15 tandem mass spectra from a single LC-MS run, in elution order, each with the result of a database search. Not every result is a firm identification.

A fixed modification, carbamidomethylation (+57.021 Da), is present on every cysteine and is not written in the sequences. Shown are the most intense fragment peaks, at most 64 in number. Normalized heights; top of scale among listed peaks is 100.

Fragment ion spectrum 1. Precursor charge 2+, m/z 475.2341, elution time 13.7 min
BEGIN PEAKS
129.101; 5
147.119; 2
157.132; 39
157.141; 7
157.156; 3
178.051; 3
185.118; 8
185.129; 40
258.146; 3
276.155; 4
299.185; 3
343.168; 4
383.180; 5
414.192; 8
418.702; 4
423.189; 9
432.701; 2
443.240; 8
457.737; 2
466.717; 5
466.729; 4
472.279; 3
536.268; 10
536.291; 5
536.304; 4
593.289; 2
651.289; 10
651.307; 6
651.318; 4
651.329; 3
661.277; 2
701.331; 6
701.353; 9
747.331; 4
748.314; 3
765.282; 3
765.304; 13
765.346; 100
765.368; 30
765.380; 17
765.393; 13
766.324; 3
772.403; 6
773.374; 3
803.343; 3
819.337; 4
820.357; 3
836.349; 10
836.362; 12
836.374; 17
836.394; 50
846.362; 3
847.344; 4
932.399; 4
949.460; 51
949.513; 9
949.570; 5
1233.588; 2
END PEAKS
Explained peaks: 276.155 = y2 +EK; 423.189 = y3 +M[+15.9949]; 536.268 = y4 +L; 651.307 = y5 +D; 765.346 = y6 +N; 383.180 = y6^2; 836.374 = y7 +A; 418.702 = y7^2; 185.129 = b2 +LA; 414.192 = b4 +ND; 129.101 = y1-H2O; 258.146 = y2-H2O; 472.279 = y4-CH4SO; 747.331 = y6-H2O; 748.314 = y6-NH3; 157.132 = a2; 443.240 = parent-CH4SO^2; 466.729 = parent-NH3^2; 949.460 = parent
Putative IDs:
#1 LANDLM[+15.9949]EK: almost certain

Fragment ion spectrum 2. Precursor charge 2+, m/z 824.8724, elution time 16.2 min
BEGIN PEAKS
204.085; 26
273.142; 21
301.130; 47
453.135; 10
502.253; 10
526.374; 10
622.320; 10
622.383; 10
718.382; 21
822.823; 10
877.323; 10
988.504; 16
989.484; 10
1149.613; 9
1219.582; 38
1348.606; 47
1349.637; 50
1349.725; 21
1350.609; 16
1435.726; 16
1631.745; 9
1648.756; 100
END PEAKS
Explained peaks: 988.504 = y8; 1219.582 = y10 +CA; 1348.606 = y11 +E; 301.130 = b2 +HY; 877.323 = b7
Putative IDs:
#1 HYECASEQQVELR: highly likely

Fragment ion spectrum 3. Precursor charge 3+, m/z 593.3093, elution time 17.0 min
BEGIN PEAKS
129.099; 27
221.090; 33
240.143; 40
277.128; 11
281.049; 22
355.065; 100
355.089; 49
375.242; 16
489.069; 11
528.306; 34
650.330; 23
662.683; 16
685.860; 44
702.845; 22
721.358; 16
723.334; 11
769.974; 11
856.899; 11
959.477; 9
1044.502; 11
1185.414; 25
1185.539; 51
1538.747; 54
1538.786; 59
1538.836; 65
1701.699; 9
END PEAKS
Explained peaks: 375.242 = y3 +VTR; 528.306 = y10^2; 650.330 = y12^2 +ED; 685.860 = y13^2 +A; 1538.786 = y15 +PA; 723.334 = b7
Putative IDs:
#1 [-17.0265]-QKPAAEDVGGRPVDVTR: highly likely

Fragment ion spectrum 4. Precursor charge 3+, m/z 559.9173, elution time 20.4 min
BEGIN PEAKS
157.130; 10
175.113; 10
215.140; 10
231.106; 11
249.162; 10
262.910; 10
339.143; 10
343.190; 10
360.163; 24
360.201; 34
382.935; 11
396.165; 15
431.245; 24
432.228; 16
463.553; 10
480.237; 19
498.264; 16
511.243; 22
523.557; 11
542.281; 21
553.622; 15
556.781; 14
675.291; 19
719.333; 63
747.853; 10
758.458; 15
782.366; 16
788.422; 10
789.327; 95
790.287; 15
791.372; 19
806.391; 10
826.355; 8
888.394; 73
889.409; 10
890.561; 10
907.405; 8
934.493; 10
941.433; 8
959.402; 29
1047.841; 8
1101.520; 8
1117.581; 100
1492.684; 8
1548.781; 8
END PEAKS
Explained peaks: 360.201 = y3 +GQR; 431.245 = y4 +A; 719.333 = y6 +CQ; 360.163 = y6^2; 789.327 = b6; 888.394 = b7 +V; 396.165 = b3-H2O; 941.433 = b8-H2O
Putative IDs:
#1 HFEPYDVACQAGQR: highly likely

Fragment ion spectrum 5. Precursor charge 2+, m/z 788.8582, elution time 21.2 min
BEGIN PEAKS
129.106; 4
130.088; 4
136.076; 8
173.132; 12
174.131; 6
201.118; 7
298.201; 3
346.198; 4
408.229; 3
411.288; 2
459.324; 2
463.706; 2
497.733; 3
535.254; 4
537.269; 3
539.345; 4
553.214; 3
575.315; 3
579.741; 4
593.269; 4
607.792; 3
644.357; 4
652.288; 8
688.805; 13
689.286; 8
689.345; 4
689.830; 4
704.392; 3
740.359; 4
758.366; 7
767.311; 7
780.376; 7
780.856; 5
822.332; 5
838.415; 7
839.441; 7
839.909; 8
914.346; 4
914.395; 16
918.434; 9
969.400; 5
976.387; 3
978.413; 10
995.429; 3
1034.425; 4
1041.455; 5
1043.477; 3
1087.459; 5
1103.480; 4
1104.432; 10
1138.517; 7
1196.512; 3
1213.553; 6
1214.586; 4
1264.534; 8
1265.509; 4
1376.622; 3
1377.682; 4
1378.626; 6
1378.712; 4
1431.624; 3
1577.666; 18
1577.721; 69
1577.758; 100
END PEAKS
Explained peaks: 408.229 = y3 +NFK; 537.269 = y4 +E; 652.288 = y5 +D; 767.311 = y6 +D; 914.395 = y7 +F; 1213.553 = y10 +GNK; 1376.622 = y11 +Y; 688.805 = y11^2; 535.254 = b5; 130.088 = y1-NH3; 1138.517 = y9-H2O; 1196.512 = y10-NH3; 173.132 = a2; 136.076 = immonium Y
Putative IDs:
#1 SIYGNKFDDENFK: highly likely

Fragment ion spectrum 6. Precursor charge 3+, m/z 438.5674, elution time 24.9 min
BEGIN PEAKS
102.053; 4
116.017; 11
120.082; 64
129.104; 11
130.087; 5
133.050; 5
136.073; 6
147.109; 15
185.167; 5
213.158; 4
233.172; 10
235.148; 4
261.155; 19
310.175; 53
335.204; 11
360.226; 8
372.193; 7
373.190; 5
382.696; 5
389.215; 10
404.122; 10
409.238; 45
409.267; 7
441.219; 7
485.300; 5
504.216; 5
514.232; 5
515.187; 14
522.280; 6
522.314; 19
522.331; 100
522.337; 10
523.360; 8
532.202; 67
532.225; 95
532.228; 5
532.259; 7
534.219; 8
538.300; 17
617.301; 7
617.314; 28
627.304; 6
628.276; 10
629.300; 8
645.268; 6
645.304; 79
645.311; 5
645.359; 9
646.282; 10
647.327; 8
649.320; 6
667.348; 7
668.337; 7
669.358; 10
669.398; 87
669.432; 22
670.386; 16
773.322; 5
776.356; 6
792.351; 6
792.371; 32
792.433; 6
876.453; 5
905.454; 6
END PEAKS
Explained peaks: 310.175 = y2 +YK; 409.238 = y3 +V; 522.331 = y4 +L; 669.398 = y5 +F; 335.204 = y5^2; 372.193 = b3 +KNE; 532.225 = b4 +C; 645.304 = b5 +I; 792.371 = b6 +F; 905.454 = b7 +L; 129.104 = y1-H2O; 130.087 = y1-NH3; 515.187 = b4-NH3; 627.304 = b5-H2O; 628.276 = b5-NH3; 185.167 = internal-LV-CO; 213.158 = internal-LV; 360.226 = internal-FLV; 404.122 = internal-NEC; 120.082 = immonium F; 136.073 = immonium Y
Putative IDs:
#1 KNECIFLVYK: almost certain

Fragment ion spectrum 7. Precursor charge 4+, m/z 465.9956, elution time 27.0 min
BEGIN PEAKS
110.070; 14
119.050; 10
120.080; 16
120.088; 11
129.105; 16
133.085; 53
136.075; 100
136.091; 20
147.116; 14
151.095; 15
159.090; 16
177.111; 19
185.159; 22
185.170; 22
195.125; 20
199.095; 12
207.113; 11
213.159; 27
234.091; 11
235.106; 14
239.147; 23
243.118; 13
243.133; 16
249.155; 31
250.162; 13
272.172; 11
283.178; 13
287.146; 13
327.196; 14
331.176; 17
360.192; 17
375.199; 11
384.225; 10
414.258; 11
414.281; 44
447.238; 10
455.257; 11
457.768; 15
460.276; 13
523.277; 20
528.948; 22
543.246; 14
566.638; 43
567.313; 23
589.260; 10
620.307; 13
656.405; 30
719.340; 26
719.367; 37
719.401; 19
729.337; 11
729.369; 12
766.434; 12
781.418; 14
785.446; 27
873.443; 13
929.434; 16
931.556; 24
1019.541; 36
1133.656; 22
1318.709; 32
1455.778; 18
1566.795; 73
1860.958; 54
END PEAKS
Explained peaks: 656.405 = y6; 785.446 = y7 +E; 1019.541 = y9 +SF; 1318.709 = y11 +WL; 1455.778 = y12 +H; 528.948 = y13^3 +E; 566.638 = y14^3 +L; 543.246 = b4; 729.337 = b5 +W; 929.434 = b7 +LS; 384.225 = y7-H2O^2; 1566.795 = y13-H2O; 249.155 = a2; 1860.958 = parent; 110.070 = immonium H; 120.080 = immonium F; 136.075 = immonium Y; 159.090 = immonium W
Putative IDs:
#1 YLEHWLSFENKPGLK: almost certain

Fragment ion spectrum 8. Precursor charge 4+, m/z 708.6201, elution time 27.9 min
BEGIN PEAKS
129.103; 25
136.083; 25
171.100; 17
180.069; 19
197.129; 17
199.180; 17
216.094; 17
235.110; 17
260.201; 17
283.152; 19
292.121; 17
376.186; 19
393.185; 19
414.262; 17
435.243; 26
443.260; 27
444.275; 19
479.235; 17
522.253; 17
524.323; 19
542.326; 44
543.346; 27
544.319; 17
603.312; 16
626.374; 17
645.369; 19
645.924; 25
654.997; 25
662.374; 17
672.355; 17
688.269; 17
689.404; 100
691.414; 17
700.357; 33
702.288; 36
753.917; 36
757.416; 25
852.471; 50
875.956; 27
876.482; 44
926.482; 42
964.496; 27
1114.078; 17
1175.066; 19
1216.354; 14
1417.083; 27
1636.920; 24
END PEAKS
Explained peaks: 260.201 = y2 +IK; 645.369 = y11^2; 875.956 = y15^2; 926.482 = y16^2 +T; 443.260 = b4; 542.326 = b5 +V; 689.404 = b6 +F; 852.471 = b7 +Y; 129.103 = y1-H2O; 524.323 = b5-H2O
Putative IDs:
#1 KSQVVFYQTNMSETM[+15.9949]KNEALLIIK: more likely than not
#2 KSQVVFYQTNM[+15.9949]SETMKNEALLIIK: less likely

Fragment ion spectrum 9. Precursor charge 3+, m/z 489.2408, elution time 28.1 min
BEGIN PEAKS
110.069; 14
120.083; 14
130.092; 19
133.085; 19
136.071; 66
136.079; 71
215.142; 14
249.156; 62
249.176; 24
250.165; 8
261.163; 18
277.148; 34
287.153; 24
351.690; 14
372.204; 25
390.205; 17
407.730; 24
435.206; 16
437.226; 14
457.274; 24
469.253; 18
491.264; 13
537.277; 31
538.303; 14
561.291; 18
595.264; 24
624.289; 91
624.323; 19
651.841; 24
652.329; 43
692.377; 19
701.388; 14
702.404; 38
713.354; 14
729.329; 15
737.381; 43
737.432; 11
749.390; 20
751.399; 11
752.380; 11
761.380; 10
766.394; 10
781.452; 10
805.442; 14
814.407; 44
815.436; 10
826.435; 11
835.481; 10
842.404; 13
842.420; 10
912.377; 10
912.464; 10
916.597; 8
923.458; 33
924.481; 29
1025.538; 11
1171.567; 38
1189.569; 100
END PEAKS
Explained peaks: 390.205 = y3 +ENK; 537.277 = y4 +F; 624.289 = y5 +S; 737.381 = y6 +L; 923.458 = y7 +W; 1189.569 = y9 +EH; 729.329 = b5; 842.420 = b6 +L; 1171.567 = y9-H2O; 249.156 = a2; 437.226 = internal-HWL; 110.069 = immonium H; 120.083 = immonium F
Putative IDs:
#1 YLEHWLSFENK: almost certain

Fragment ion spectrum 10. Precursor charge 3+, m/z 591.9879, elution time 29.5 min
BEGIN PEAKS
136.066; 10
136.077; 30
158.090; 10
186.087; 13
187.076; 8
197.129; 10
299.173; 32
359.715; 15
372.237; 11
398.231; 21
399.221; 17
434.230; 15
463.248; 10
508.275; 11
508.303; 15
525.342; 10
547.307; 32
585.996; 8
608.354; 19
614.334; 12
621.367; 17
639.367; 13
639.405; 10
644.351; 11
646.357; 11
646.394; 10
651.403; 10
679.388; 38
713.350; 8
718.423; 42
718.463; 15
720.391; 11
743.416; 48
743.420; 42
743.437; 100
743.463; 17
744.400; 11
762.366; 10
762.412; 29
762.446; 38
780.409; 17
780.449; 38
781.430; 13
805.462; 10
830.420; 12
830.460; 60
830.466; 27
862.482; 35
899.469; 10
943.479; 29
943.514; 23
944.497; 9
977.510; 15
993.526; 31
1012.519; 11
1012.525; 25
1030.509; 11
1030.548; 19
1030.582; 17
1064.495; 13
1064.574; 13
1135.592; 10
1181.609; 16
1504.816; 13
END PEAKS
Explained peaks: 621.367 = y5; 718.423 = y6 +P; 359.715 = y6^2; 805.462 = y7 +S; 862.482 = y8 +G; 977.510 = y9 +D; 1135.592 = y11 +AS; 830.460 = y17^2; 186.087 = b2 +NA; 299.173 = b3 +I; 644.351 = y13-H2O^2; 158.090 = a2; 585.996 = parent-H2O^3; 136.077 = immonium Y
Putative IDs:
#1 NAIVAGLASDGSPLYVAR: almost certain

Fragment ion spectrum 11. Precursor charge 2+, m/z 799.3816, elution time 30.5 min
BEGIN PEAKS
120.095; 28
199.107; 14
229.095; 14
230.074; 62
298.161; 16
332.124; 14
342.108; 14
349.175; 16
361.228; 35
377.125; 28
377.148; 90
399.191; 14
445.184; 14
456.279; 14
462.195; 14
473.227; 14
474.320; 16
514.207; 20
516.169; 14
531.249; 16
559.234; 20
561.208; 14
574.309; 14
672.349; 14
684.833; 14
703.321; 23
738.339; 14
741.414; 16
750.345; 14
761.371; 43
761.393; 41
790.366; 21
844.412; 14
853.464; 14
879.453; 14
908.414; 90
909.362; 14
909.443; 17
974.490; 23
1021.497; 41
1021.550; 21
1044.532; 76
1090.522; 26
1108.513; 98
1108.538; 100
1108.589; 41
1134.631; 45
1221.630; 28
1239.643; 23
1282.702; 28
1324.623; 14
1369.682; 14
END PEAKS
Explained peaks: 761.371 = y7; 908.414 = y8 +M[+15.9949]; 1021.497 = y9 +L; 1108.538 = y10 +S; 1221.630 = y11 +L; 684.833 = y12^2 +F; 230.074 = b2 +DN; 377.148 = b3 +F; 844.412 = y8-CH4SO; 1044.532 = y10-CH4SO; 1090.522 = y10-H2O; 790.366 = parent-H2O^2
Putative IDs:
#1 DNFLSLM[+15.9949]GDDLSVR: highly likely

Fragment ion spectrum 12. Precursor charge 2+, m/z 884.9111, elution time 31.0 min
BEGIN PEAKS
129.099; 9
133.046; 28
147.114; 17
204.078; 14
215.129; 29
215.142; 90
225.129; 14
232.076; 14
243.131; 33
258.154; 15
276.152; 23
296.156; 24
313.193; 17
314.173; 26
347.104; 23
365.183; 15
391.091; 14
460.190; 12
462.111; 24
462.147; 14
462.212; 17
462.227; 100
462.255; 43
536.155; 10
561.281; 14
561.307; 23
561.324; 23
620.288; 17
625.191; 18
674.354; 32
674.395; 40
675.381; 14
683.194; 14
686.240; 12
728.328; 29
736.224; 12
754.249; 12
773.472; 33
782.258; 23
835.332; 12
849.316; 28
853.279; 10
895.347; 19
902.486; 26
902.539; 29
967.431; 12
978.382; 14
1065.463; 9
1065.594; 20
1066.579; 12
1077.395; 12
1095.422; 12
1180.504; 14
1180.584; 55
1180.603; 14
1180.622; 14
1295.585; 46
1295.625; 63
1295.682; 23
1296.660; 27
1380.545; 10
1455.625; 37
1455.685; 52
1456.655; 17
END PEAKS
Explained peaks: 147.114 = y1 +K; 276.152 = y2 +E; 462.227 = y3 +W; 561.307 = y4 +V; 674.395 = y5 +L; 902.486 = y7 +EV; 1180.584 = y9 +DY; 1295.625 = y10 +D; 1455.625 = y11 +C; 728.328 = y11^2; 243.131 = b2 +EI; 314.173 = b3 +A; 1095.422 = b9; 296.156 = b3-H2O; 686.240 = b6-H2O; 849.316 = b7-H2O; 215.142 = a2; 204.078 = internal-AC-CO; 232.076 = internal-AC; 391.091 = internal-CDD
Putative IDs:
#1 EIACDDYEVLVWEK: almost certain

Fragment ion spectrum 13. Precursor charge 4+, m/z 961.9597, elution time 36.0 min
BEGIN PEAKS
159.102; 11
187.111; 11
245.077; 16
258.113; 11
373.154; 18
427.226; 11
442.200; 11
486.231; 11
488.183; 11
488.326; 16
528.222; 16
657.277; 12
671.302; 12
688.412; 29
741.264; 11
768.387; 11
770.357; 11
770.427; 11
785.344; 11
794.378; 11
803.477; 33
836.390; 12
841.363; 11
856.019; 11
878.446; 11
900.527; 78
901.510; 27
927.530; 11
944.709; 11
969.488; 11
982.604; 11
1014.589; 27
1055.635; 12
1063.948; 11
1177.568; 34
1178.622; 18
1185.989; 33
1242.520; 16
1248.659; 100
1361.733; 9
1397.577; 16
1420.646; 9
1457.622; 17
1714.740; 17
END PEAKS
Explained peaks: 488.326 = y4; 803.477 = y7 +DTV; 900.527 = y8 +P; 1248.659 = y11 +AYN; 1361.733 = y12 +I; 373.154 = b3 +AWD; 1714.740 = b16; 1063.948 = b20^2; 1185.989 = b22^2 +DE; 1242.520 = b23^2 +L; 245.077 = internal-DE; 657.277 = internal-PTDVDE
Putative IDs:
#1 AWDWAETGTGHM[+15.9949]GGIQPTDVDELIAYNPDTVVLTR: highly likely

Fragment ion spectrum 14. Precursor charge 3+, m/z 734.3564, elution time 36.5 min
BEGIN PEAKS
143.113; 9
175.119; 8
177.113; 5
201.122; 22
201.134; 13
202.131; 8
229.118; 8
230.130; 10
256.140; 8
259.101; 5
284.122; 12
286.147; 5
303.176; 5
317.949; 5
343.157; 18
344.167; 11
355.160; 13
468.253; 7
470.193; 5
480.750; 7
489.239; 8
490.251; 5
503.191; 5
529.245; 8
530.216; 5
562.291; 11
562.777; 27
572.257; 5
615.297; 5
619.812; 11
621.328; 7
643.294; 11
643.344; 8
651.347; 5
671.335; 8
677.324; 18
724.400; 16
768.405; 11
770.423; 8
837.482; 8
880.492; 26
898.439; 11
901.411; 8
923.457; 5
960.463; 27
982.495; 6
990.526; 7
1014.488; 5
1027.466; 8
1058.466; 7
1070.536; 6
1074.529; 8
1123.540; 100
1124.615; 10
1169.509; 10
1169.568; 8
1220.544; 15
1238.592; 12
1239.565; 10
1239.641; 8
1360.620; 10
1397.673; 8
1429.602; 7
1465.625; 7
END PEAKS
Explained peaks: 175.119 = y1 +R; 303.176 = y2 +Q; 489.239 = y4 +GE; 677.324 = y6 +ST; 960.463 = y9 +PSV; 480.750 = y9^2; 1074.529 = y10 +N; 530.216 = b5; 643.294 = b6 +I; 286.147 = y2-NH3; 529.245 = y10-NH3^2; 1169.568 = y11-H2O; 615.297 = a6
Putative IDs:
#1 DEVDAILEELNPSVSTGEQR: highly likely

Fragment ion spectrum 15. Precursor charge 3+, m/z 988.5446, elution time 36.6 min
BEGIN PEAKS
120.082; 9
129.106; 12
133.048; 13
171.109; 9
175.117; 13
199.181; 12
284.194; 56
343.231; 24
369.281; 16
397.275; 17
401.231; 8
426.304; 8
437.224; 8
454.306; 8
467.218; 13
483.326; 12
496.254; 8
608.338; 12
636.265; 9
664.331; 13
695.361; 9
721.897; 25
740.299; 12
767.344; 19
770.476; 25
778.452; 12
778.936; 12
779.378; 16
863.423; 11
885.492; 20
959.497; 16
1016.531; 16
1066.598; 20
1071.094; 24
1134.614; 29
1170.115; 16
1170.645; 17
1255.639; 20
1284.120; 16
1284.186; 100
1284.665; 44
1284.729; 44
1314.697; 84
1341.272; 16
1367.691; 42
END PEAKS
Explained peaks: 343.231 = y3 +PVK; 770.476 = y7; 885.492 = y8 +D; 1314.697 = y12; 721.897 = y13^2 +K; 778.452 = y14^2 +I; 1134.614 = y20^2; 1170.115 = y21^2 +A; 1255.639 = y23^2 +GN; 1284.186 = y24^2 +G; 171.109 = b2 +IG; 284.194 = b3 +L; 397.275 = b4 +L; 454.306 = b5 +G; 1066.598 = b11; 608.338 = b7-NH3; 369.281 = a4; 426.304 = a5; 120.082 = immonium F
Putative IDs:
#1 IGLLGGNAQLENLDIKPNAFDSLNLPVK: highly likely

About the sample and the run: Biological source: Opisthorchis viverrini. The study characterises the proteome of the larger extracellular vesicles (microvesicles pelleting at 15,000 g) released by the liver fluke Opisthorchis viverrini. Vesicles were split into surface-exposed peptides, luminal cargo and membrane-associated proteins, and each fraction was analysed by LC-MS/MS. 15k EVs trypsin-shaved for surface peptides; sonicated to release cargo; pellet solubilised in Triton X-100/SDS for membrane proteins; SDS-PAGE in-gel digestion; Zip-Tip desalting; nanoLC C18 3-40% acetonitrile gradient; TripleTOF 6600 positive-mode IDA. Sample conditions: material: extracellular vesicles pelleting at 15,000 g (microvesicles); extract: EV cargo (luminal) proteins. The digest was prepared with trypsin. Source instrument: TripleTOF 6600.